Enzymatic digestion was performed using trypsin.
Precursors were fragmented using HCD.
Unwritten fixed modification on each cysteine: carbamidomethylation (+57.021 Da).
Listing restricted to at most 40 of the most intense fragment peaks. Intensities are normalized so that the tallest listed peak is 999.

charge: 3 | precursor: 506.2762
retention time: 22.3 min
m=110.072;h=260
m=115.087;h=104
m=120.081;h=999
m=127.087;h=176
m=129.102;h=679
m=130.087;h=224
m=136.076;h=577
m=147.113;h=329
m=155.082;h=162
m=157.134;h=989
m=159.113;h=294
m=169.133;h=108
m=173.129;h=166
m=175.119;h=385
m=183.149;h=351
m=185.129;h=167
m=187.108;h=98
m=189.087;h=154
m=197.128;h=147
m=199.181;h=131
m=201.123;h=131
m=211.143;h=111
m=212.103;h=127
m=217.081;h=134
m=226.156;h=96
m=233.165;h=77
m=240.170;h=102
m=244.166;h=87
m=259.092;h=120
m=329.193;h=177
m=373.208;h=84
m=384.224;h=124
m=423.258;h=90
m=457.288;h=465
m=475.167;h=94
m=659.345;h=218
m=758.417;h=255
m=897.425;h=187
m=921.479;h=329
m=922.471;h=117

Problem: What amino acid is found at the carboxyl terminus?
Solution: R (arginine).

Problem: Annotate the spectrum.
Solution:
y1 +R	175.119
y3 +PG	329.193
y4 +K	457.288
y6 +SD	659.345
y7 +V	758.417
y8 +Y	921.479
b2 +AI	185.129
a2	157.134
a3	244.166
GGP internal	212.103
Y immonium	136.076

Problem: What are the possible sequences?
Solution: AISGGPIYVSDKPGR
ID confidence: 99%

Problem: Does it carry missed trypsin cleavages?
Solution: None were missed.